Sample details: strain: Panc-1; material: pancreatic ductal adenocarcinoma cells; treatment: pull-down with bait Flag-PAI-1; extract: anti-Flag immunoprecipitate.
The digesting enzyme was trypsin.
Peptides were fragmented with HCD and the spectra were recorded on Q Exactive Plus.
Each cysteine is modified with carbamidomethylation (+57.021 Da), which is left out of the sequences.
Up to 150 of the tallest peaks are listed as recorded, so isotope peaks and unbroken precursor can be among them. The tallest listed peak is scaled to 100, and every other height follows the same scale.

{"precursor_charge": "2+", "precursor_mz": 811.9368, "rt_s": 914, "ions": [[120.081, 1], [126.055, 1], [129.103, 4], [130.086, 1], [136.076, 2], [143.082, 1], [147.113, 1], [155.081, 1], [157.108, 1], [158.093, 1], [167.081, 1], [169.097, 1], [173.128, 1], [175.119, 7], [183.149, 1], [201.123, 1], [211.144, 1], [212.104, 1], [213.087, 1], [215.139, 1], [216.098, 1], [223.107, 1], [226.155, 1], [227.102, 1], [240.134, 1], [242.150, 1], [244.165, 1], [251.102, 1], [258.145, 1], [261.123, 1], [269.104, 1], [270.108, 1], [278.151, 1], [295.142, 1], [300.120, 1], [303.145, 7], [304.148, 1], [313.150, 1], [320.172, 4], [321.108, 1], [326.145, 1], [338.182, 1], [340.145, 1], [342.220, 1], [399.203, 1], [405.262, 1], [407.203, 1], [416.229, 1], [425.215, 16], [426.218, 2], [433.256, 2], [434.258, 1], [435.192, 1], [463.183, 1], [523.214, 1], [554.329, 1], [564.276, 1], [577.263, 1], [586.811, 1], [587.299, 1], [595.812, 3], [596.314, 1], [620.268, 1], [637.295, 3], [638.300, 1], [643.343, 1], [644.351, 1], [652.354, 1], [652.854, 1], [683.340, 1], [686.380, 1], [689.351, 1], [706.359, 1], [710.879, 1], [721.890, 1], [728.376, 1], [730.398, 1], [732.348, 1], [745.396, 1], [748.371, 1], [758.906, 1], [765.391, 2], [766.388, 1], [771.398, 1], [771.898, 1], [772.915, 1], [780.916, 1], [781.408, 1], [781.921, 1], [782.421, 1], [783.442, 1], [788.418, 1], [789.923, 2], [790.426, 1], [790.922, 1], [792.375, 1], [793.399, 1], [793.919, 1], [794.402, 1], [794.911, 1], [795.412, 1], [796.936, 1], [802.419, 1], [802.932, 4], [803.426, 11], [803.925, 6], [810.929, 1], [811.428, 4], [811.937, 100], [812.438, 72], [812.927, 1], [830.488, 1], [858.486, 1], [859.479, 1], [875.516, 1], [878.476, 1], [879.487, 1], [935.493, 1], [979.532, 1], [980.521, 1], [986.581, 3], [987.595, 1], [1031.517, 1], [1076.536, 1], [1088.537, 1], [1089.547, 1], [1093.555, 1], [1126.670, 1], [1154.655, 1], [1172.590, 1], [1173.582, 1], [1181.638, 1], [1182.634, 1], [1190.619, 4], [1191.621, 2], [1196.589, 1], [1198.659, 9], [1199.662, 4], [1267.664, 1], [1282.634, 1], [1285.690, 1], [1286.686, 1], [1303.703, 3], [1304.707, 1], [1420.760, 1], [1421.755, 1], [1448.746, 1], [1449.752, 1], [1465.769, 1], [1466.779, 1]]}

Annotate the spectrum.
136.076: imm Y
157.108: y1-18
158.093: y1-17
175.119: y1
183.149: internal LP-28
211.144: internal LP
212.104: internal PN
213.087: internal PD
215.139: internal TL
216.098: internal NT
223.107: internal SY-28
226.155: internal KP
251.102: internal SY
295.142: internal PNT-18
300.120: internal PDS
303.145: b2-17
304.148: b2-17 M+1
313.150: internal PNT
320.172: b2
338.182: y2
405.262: a3
407.203: y3-18
416.229: b3-17
425.215: y3
426.218: y3 M+1
433.256: b3
434.258: b3 M+1
463.183: internal PDSY
523.214: y4-17
554.329: internal PNTLK
586.811: y10-18(2+)
587.299: y10-17(2+)
595.812: y10(2+)
596.314: y10(2+) M+1
620.268: y5-17
637.295: y5
638.300: y5 M+1
643.343: b11(2+)
644.351: b5
652.354: y11(2+)
652.854: y11(2+) M+1
721.890: y12-17(2+)
728.376: b6-17
745.396: b6
748.371: y6-17
765.391: y6
766.388: y6 M+1
802.932: prec-18(2+)
803.426: prec-17(2+)
803.925: prec-17(2+) M+1
811.937: prec(2+)
812.438: prec(2+) M+1
830.488: a7
858.486: b7
878.476: y7
879.487: y7 M+1
986.581: b8
1076.536: y9-17
1093.555: y9
1173.582: y10-17
1181.638: b10-17
1182.634: b10-17 M+1
1190.619: y10
1191.621: y10 M+1
1198.659: b10
1199.662: b10 M+1
1285.690: b11
1286.686: b11 M+1
1303.703: y11
1304.707: y11 M+1
1420.760: a12
1421.755: a12 M+1
1448.746: b12
1449.752: b12 M+1

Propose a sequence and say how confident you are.
YRLPNTLKPDSYR
Est. probability: 0.99

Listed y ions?
y1, y2, y3, y5, y6, y7, y9, y10 and y11.

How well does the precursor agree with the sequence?
The expected m/z is 811.9361, making the error +0.9 ppm.